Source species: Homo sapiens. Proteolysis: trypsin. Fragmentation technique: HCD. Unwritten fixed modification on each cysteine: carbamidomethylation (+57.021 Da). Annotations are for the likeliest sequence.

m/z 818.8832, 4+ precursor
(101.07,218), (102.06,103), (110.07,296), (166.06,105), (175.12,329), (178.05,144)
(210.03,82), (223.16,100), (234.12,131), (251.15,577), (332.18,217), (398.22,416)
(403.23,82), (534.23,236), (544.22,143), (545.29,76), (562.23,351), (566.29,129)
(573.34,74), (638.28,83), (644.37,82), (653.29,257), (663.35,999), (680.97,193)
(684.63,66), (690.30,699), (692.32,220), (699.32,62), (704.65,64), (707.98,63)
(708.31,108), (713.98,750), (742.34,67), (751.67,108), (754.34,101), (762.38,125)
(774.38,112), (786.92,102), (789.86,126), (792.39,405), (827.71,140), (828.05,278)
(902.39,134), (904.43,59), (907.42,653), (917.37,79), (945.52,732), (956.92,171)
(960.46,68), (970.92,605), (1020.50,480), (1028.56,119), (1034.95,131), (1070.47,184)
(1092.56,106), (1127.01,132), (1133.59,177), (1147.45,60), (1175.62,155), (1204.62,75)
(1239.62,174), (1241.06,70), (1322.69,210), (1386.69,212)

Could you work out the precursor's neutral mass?
3271.504 Da [(m/z − 1.00728) × 4].

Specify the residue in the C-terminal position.
Arginine (R)

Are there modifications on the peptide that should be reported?
Yes, it is modified: cyclisation to pyroglutamate on the N-terminus.

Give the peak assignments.
101.07 immonium Q
102.06 immonium E
110.07 immonium H
175.12 y1
332.18 y5^2
403.23 y3
534.23 a5
544.22 b5-H2O
562.23 b5
566.29 y4
663.35 y5
690.30 b17^3
713.98 b18^3
751.67 b19^3
774.38 y6-H2O
792.39 y6
827.71 b21^3
828.05 b21^3 13C
902.39 b15^2
904.43 y22^3
907.42 y7
917.37 b8
970.92 b16^2
1020.50 y8
1034.95 b17^2
1070.47 b18^2
1127.01 b19^2
1133.59 y9
1147.45 b10
1204.62 y10
1241.06 b21^2

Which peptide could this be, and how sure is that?
  [-17.0265]-QPESHPEETEEELREHQALLDEPYLDR: 0.99

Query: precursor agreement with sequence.
Theory gives m/z 818.8799; the error is then +4.0 ppm.